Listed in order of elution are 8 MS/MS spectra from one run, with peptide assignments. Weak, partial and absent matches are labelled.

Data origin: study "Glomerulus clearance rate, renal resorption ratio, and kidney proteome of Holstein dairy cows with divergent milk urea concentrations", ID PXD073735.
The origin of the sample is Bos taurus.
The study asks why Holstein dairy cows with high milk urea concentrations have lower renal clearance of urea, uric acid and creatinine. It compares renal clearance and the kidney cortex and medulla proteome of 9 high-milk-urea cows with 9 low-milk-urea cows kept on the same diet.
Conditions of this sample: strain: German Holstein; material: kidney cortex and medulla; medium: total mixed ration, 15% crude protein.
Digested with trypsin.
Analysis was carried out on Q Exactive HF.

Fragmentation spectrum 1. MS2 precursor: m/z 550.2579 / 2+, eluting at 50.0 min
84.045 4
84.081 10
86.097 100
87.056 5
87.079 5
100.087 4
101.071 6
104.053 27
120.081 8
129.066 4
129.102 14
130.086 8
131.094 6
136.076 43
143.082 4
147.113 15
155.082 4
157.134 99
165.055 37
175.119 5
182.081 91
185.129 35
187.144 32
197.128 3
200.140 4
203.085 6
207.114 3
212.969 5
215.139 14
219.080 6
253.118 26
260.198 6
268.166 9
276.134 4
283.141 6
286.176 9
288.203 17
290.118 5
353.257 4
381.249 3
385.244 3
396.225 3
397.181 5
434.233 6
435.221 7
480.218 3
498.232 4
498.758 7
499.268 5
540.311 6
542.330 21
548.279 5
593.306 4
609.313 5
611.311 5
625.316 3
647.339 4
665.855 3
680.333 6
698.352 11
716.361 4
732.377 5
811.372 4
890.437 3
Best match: AGAGSATLSMAY
Probability: 0.75
Other contenders: anything else [0.25]
Fragment ions: 86.10 (imm. L/I), 101.07 (a2), 104.05 (imm. M), 129.07 (b2), 136.08 (imm. Y), 182.08 (y1), 253.12 (y2), 268.17 (internal ATL-H2O), 286.18 (internal ATL), 290.12 (internal SMA), 397.18 (b6-H2O), 498.23 (b7-H2O), 611.31 (b8-H2O), 698.35 (b9-H2O), 716.36 (b9)

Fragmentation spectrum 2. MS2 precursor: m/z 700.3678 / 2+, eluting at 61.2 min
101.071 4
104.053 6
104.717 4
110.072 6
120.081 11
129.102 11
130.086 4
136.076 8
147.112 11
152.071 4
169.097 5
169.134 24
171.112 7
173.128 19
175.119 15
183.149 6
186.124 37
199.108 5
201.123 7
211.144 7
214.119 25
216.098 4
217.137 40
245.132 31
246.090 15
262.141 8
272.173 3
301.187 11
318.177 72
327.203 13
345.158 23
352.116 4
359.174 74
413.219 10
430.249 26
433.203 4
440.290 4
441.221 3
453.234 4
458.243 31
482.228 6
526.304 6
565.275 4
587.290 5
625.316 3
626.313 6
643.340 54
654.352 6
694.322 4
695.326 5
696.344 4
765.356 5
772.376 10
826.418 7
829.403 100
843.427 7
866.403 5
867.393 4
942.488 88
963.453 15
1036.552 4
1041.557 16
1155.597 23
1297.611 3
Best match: IMNVIGEPIDE[+14.0157]R
Probability: 0.90
Modified residues: methylation on E11 | Formula: C60H102N16O20S | Theoretical neutral mass: 1398.7177 Da | Source protein: ATP synthase F(1) complex catalytic subunit beta, mitochondrial (ATP5F1B, P00829) | Order not fixed by the main ion series: I1-M2, P8-I9
Fragment ions: 104.05 (imm. M), 171.11 (internal IG), 175.12 (y1), 183.15 (internal PI-CO), 186.12 (internal NV-CO), 211.14 (internal PI), 214.12 (internal NV), 217.14 (a2), 245.13 (b2), 246.09 (internal MN), 318.18 (y2), 327.20 (internal NVI), 345.16 (internal MNV), 359.17 (b3), 430.25 (a4), 433.20 (y3), 441.22 (b4-NH3), 458.24 (b4), 626.31 (y5-NH3), 643.34 (y5), 772.38 (y6), 829.40 (y7), 942.49 (y8), 1041.56 (y9), 1155.60 (y10)

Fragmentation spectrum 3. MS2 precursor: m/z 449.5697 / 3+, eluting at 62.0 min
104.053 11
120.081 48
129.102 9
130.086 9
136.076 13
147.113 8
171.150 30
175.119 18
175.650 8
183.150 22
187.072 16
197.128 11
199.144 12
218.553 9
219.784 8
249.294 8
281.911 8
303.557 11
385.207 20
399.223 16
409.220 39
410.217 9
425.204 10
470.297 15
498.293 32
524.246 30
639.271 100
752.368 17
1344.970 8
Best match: VVEGLPIN[+0.9840]DFSR
Probability: 0.99
Modified residues: deamidation on N8 | Formula: C60H95N15O20 | Theoretical neutral mass: 1345.6878 Da | Source protein: Malate dehydrogenase, cytoplasmic (MDH1, Q3T145) | Order not fixed by the main ion series: E3-G4, P6-I7, F10-S11
Fragment ions: 120.08 (imm. F), 171.15 (a2), 175.12 (y1), 187.07 (internal EG), 199.14 (b2), 385.21 (b4), 399.22 (internal VEGL), 409.22 (y3), 425.20 (y7^2), 470.30 (a5), 498.29 (b5), 524.25 (y4), 639.27 (y5)

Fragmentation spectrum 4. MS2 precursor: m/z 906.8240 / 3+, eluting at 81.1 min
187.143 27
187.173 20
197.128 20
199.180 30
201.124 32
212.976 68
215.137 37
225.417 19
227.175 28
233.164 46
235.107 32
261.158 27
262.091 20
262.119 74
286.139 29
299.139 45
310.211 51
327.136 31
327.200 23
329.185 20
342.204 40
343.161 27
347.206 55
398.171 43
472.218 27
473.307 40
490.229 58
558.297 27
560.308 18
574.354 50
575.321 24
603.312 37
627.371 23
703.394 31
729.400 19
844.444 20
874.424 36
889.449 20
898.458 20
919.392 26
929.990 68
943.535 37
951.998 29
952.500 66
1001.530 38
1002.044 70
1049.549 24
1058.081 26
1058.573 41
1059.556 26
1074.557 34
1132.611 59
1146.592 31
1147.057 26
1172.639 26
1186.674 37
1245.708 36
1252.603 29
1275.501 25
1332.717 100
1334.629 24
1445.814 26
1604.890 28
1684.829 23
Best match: FGGIDILVN[+0.9840]NASAISLTNTLETPTKK
Probability: 0.50
Other contenders: FGGIDILVNN[+0.9840]ASAISLTNTLETPTKK [0.45]
Localization is not certain.
Source protein: Hydroxysteroid dehydrogenase-like protein 2 (HSDL2, A4FUZ6)
Fragment ions for the leading candidate: 262.12 (b3), 286.14 (internal GID), 327.20 (internal PTK), 342.20 (internal IDI), 343.16 (internal GGID), 472.22 (b5-H2O), 473.31 (y4), 490.23 (b5), 558.30 (y10-NH3^2), 574.35 (y5), 575.32 (a6), 603.31 (b6), 703.39 (y6), 952.50 (y18^2), 1002.04 (y19^2), 1058.57 (y20^2), 1132.61 (y10), 1172.64 (y22^2), 1245.71 (y11), 1332.72 (y12), 1445.81 (y13)

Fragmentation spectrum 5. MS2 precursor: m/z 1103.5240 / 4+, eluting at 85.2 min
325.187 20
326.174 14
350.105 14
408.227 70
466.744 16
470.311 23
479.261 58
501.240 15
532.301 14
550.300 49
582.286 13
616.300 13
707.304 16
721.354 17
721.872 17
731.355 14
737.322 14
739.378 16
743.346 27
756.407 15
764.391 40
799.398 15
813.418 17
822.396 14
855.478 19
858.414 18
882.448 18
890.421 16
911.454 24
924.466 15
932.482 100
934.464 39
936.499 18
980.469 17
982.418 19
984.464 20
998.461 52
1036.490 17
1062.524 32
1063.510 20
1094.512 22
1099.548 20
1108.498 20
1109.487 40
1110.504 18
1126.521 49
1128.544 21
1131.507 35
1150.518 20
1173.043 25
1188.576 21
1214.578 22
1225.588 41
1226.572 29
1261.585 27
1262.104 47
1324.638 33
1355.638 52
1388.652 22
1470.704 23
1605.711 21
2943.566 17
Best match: LQIQC[+71.0371]VVEDDKVGTDMLEEQITAFDEYVQSM[+15.9949]DVAAFNK isolated at M+2
Probability: 0.90
Modified residues: propionamide on C5 and oxidation on M31 | Formula: C190H298N46O68S3 | Theoretical neutral mass: 4408.0437 Da | Order not fixed by the main ion series: L1-V6, E8-D9, K11-Q20, I21-E26, S30-M31, F36-K38
Fragment ions: 325.19 (y6^2), 408.23 (y3), 479.26 (y4), 550.30 (y5), 739.38 (b6-NH3), 756.41 (b6), 764.39 (y7), 855.48 (b7), 934.46 (y9-CH4SO), 998.46 (y9), 1062.52 (y10-CH4SO), 1099.55 (b9), 1108.50 (y10-H2O), 1109.49 (y10-NH3), 1126.52 (y10), 1173.04 (b20^2), 1214.58 (b10), 1225.59 (y11), 1388.65 (y12)

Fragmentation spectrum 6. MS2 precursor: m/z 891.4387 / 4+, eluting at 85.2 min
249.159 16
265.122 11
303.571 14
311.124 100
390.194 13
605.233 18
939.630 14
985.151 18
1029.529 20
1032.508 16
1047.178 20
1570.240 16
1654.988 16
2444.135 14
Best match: SAEKEINLWFKPEELIEYKPC[+71.0371]AFDWIYE isolated at M+1
Probability: 0.45
Other contenders: SAEKEIN[+0.9840]LWFKPEELIEYKPC[+71.0371]AFDWIYE [0.10]; anything else [0.45]
Deamidation and a 13C precursor both add about 1 Da.
Fragment ions for the leading candidate: 311.12 (y2)

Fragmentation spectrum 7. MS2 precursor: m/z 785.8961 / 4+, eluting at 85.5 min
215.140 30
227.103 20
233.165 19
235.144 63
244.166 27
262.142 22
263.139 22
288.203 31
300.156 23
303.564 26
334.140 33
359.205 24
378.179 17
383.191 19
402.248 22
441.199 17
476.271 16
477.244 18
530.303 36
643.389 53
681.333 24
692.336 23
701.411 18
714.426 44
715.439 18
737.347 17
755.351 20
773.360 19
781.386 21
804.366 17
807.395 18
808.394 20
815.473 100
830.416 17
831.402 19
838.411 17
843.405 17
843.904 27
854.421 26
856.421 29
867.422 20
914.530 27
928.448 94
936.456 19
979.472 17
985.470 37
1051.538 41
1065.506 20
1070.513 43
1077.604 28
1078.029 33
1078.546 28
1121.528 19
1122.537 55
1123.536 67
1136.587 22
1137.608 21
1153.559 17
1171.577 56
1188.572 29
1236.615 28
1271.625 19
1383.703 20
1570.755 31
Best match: SVEDAGITVIGELGLDPGLDHMLAMETIDK isolated at M+1
Probability: 0.90
Modified residues: none | Formula: C135H223N33O48S2 | Theoretical neutral mass: 3138.5465 Da | Source protein: Alpha-aminoadipic semialdehyde synthase, mitochondrial (AASS, A8E657) | Order not fixed by the main ion series: S1-T8, V9-I10, G11-E12, G14-L15, G18-D20, H21-L23, A24-E26, T27-I28, D29-K30
Fragment ions: 262.14 (y2), 300.16 (internal IGE), 383.19 (internal GLDP), 476.27 (y4), 737.35 (y13^2), 755.35 (b8-H2O), 773.36 (b8), 781.39 (precursor-NH3^4), 807.40 (y7), 808.39 (y7 isotope), 843.41 (y15^2), 843.90 (y15^2 isotope), 854.42 (b9-H2O), 928.45 (y17^2), 1078.03 (y20^2), 1153.56 (b12-H2O), 1171.58 (b12), 1188.57 (y10), 1570.76 (y14)

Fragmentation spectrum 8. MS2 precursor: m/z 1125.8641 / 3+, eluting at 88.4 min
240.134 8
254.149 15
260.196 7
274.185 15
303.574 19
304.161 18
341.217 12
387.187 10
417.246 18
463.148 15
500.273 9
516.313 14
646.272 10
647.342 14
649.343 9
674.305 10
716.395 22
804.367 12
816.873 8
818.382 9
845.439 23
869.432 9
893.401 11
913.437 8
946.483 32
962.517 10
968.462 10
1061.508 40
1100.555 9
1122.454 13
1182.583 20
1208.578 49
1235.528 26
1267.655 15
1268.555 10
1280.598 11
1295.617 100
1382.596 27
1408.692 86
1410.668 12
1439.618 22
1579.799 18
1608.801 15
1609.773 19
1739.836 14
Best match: DDMTC[+71.0371]VKEEIFGPVMSILSFDTEAEVLER isolated at M+1
Probability: 0.99
Modified residues: propionamide on C5 | Formula: C146H232N34O51S3 | Theoretical neutral mass: 3373.5768 Da | Source protein: 4-trimethylaminobutyraldehyde dehydrogenase (ALDH9A1, Q2KJH9) | Order not fixed by the main ion series: D1-T4, C5-E9, P13-V14, S16-I17, A24-E25, E28-R29
Fragment ions: 254.15 (internal GPV), 304.16 (y2), 387.19 (internal KEE), 417.25 (y3), 463.15 (b4), 500.27 (internal KEEI), 516.31 (y4), 716.40 (y6), 818.38 (b14^2), 845.44 (y7), 946.48 (y8), 1061.51 (y9), 1122.45 (b9), 1182.58 (y21-H2O^2), 1208.58 (y10), 1235.53 (b10), 1295.62 (y11), 1382.60 (b11), 1408.69 (y12), 1439.62 (b12), 1608.80 (y14), 1739.84 (y15)